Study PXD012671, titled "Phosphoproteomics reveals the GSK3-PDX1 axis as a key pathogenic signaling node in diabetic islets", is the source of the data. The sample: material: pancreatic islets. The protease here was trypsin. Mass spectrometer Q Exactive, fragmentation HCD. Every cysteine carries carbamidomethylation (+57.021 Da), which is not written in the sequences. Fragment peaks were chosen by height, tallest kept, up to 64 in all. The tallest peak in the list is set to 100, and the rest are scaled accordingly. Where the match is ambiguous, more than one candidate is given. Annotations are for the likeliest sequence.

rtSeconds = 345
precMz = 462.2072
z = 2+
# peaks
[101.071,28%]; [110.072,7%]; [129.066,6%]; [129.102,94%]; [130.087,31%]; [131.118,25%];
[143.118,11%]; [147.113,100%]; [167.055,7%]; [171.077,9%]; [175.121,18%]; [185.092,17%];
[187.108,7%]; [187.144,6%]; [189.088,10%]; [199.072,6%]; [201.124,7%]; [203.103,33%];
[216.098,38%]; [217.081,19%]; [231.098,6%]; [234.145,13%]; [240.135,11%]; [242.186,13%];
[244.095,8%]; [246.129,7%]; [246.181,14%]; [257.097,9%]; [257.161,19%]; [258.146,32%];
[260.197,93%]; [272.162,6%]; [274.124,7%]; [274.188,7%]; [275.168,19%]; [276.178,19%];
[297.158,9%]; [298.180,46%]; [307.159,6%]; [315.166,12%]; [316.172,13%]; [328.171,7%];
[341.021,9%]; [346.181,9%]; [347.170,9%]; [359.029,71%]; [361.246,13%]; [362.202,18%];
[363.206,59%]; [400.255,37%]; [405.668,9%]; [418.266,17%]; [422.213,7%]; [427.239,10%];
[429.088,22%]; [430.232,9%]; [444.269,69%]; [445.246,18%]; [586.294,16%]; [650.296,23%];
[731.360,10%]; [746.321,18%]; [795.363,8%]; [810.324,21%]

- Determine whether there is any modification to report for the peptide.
  Yes, this peptide has oxidation on M5.

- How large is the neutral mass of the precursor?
  With 1.00728 as the proton mass, (m/z − 1.00728) × 2 = 922.400 Da.

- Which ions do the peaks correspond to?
  147.113: y1 +K, 275.168: y2 +Q, 422.213: y3 +M(ox), 650.296: y5 +NN, 810.324: y6 +C, 405.668: y6^2, 274.124: b2 +LC, 129.102: y1-18, 130.087: y1-17, 257.161: y2-18, 258.146: y2-17, 586.294: y5-64, 246.129: a2, 101.071: imm. Q

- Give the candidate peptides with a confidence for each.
  LCNNM(ox)QK, 99%

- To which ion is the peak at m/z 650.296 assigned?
  The ion y5 gives the peak at m/z 650.296; it corresponds to the last 5 residues (NNMQK), charge 1+.

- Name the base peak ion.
  The ion y1 accounts for m/z 147.113: the last residue (K), charge 1+.

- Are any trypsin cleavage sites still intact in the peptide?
  Count: 0.